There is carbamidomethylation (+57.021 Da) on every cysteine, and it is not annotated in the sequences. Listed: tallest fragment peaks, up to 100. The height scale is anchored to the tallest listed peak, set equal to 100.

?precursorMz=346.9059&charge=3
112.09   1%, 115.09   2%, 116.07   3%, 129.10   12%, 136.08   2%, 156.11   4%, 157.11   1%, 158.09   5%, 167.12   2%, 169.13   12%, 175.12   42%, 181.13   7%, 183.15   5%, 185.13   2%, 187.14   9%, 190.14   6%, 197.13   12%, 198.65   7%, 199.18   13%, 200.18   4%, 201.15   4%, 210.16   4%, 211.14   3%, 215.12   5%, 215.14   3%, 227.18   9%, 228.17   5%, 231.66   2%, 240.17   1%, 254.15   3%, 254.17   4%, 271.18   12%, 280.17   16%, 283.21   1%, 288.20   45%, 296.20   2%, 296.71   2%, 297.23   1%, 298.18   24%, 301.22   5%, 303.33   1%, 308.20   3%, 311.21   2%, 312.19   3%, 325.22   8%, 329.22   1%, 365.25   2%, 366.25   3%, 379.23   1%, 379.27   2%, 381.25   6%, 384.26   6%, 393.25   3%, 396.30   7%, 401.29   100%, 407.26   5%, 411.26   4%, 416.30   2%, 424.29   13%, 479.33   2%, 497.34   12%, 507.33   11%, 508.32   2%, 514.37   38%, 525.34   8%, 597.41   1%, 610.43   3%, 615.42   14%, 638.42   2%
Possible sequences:
1. KVPVTILLR | 99%
Modified residues: none | Elemental formula: C49H91N13O11 | Calculated monoisotopic mass: 1037.6961 Da | Error: -0.2 ppm | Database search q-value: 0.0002 | Protein: DNA-directed RNA polymerase subunit beta (rpoB, B9L7J6) | Position in protein: 204-212 | Observed mass: 1037.696 Da
Peak assignments:
112.09  R-NH3 immonium
157.11  y1-H2O+
158.09  y1-NH3+
169.13  internal VP-CO
175.12  y1+
187.14  internal TI-CO
197.13  internal VP
199.18  internal IL-CO
200.18  a2+
201.15  y3++
210.16  b2-H2O+
211.14  b2-NH3+
215.14  internal TI
227.18  internal IL
228.17  b2+
254.17  b5-H2O++
271.18  y2-NH3+
280.17  internal PVT-H2O
288.20  y2+
296.20  internal VPV
297.23  a3+
298.18  internal PVT
308.20  b3-NH3+
325.22  b3+
384.26  y3-NH3+
396.30  a4+
401.29  y3+
407.26  b4-NH3+
411.26  internal PVTI
424.29  b4+
497.34  y4-NH3+
507.33  b5-H2O+
514.37  y4+
525.34  b5+
597.41  y5-H2O+
610.43  a6+
615.42  y5+
638.42  b6+

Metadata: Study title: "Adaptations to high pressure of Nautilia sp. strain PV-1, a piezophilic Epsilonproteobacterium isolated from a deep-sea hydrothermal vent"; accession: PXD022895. Species: Nautilia sp. PV-1. Proteins were cut into peptides with trypsin. Mass spectrometer used: Q Exactive HF.